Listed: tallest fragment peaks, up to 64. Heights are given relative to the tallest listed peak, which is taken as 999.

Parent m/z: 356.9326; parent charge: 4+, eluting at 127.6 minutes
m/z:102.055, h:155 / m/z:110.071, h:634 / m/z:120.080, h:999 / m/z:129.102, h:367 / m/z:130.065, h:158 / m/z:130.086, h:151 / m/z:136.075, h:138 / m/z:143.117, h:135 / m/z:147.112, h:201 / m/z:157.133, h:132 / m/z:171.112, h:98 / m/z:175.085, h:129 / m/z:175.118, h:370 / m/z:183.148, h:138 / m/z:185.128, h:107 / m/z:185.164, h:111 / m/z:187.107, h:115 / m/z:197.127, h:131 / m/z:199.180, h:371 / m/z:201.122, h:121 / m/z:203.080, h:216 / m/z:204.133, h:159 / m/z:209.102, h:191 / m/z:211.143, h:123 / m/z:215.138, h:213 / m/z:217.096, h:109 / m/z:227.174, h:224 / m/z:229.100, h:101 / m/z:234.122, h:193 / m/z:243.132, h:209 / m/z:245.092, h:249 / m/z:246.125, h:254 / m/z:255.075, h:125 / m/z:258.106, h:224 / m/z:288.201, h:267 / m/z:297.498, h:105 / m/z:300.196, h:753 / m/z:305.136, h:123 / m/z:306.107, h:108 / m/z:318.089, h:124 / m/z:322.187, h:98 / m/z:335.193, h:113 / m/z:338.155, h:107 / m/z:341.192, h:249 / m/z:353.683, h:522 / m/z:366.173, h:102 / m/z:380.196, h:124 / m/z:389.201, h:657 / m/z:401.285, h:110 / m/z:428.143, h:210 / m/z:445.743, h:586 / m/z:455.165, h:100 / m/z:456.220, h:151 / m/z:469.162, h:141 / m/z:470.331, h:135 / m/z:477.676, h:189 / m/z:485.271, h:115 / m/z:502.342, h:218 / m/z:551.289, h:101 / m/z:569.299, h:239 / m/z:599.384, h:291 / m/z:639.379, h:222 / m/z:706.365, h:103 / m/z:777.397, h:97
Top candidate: NFC[Carbamidomethyl]IIAHIDHGK, probability 99%
Modifications: carbamidomethylation on C3
Theoretical neutral mass: 1423.7031 Da
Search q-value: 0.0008
Order not fixed by the main ion series: N1-C3
What each peak is:
mz,ion
147.112,y1
204.133,y2
341.192,y3
456.220,y4
569.299,y5
706.365,y6
353.683,y6^2+
777.397,y7
389.201,y7^2+
445.743,y8^2+
297.498,y8^3+
335.193,y9^3+
129.102,y1-18
130.086,y1-17
187.107,y2-17
551.289,y5-18
380.196,y7-18^2+
245.092,b2-17
234.122,a2
157.133,internal IA-28
185.128,internal IA
199.180,internal II-28
209.102,internal AH
227.174,internal II
322.187,internal IAH
366.173,internal HID
110.071,Imm-H
120.080,Imm-F

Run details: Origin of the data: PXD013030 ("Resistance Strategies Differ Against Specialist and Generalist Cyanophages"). The sample: organism: Synechococcus; treatment: cyanophage infection. Protease: trypsin. Instrument = Q Exactive; fragmentation = HCD.